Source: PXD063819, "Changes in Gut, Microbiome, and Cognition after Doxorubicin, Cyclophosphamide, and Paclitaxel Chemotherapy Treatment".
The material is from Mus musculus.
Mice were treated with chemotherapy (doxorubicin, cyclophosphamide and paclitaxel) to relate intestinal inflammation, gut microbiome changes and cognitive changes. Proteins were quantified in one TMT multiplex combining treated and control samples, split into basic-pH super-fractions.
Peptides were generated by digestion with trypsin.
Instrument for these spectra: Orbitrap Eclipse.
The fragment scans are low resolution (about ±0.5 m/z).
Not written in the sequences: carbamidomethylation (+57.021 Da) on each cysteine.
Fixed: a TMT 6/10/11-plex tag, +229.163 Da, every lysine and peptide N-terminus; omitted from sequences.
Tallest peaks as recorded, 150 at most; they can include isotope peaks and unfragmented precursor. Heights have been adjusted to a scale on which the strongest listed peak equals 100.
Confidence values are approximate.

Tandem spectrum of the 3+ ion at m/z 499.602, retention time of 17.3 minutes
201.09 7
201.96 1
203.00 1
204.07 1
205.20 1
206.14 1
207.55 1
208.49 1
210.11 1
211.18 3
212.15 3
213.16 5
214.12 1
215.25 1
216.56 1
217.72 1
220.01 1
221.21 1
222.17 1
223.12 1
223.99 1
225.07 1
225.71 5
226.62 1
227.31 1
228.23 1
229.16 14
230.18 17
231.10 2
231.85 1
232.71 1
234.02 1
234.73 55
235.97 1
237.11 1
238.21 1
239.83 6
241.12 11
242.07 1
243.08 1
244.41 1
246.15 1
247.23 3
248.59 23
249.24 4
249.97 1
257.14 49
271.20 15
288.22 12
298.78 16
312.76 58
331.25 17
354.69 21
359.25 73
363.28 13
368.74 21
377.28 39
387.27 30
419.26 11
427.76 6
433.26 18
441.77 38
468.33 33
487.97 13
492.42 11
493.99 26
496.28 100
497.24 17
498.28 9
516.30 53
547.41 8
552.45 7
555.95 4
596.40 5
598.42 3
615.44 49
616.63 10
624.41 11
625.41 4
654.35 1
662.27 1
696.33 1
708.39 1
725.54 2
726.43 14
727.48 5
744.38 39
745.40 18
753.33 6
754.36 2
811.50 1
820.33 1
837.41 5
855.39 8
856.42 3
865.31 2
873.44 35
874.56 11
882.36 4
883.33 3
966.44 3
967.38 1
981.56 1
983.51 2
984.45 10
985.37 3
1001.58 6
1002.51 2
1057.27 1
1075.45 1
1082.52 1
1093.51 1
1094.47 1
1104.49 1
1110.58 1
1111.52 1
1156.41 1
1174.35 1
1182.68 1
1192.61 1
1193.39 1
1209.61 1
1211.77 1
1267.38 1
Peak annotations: 288.22 is y2 +LR, 387.27 is y3 +V, 516.30 is y4 +E, 615.44 is y5 +V, 744.38 is y6 +E, 873.44 is y7 +E, 1001.58 is y8 +Q, 359.25 is b1 +E, 496.28 is b2 +H, 248.59 is b2^2+, 624.41 is b3 +Q, 312.76 is b3^2+, 753.33 is b4 +E, 377.28 is b4^2+, 882.36 is b5 +E, 441.77 is b5^2+, 555.95 is b7^2+ +VE, 271.20 is y2-NH3, 598.42 is y5-NH3, 726.43 is y6-H2O, 984.45 is y8-NH3, 492.42 is y8-H2O^2+, 331.25 is a1, 468.33 is a2, 493.99 is prec-H2O^3+, 497.24 is b2 13C, 616.63 is y5 13C, 625.41 is b3 13C, 727.48 is y6-H2O 13C, 745.40 is y6 13C, 754.36 is b4 13C, 874.56 is y7 13C, 883.33 is b5 13C, 985.37 is y8-NH3 13C, 1002.51 is y8 13C
Suggested sequence: EHQEEVEVLR (prob. 99%)
Elemental formula: C61[13C]4H106N17[15N]O22 | From protein: Keratin, type I cytoskeletal 20 (Krt20, Q9D312) | Position in protein: 214-223 | Residues whose order the peaks leave open: L9-R10